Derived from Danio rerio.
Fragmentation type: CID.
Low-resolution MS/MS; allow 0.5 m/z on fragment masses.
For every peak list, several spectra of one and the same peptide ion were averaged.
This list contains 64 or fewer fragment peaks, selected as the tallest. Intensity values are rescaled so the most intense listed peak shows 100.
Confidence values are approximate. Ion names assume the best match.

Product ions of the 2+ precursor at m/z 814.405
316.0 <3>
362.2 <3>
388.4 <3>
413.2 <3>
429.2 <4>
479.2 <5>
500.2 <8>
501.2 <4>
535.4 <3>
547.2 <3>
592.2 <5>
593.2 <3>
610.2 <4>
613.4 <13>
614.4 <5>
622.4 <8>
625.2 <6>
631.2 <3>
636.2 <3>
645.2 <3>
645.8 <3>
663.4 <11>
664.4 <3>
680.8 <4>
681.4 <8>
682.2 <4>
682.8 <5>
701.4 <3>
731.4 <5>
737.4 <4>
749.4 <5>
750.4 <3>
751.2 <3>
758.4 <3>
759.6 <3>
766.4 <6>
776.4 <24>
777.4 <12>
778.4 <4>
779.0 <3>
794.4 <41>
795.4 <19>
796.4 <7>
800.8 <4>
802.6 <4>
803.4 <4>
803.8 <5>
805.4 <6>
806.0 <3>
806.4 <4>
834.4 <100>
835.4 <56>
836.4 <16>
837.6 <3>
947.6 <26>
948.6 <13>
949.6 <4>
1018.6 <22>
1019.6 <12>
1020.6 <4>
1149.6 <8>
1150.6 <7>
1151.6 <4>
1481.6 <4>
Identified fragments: 362.2 b3-H2O; 388.4 y3; 479.2 b4; 535.4 y4; 592.2 b5-H2O; 610.2 b5; 622.4 y5; 663.4 b6-H2O; 664.4 b6-H2O isotope; 681.4 b6; 737.4 y6; 766.4 a7; 776.4 b7-H2O; 777.4 b7-H2O isotope; 794.4 b7; 795.4 b7 isotope; 805.4 prec-H2O++; 834.4 y7; 835.4 y7 isotope; 947.6 y8; 948.6 y8 isotope; 1018.6 y9; 1019.6 y9 isotope; 1149.6 y10; 1150.6 y10 isotope; 1481.6 b13
Hits:
1. YSEVMALPDSFIQK, probability 99%
Mods: none
Formula: C74H114N16O23S
Theoretical neutral mass: 1626.7963 Da
Share of listed intensity explained: 71%
Bonds covered: 9 of 13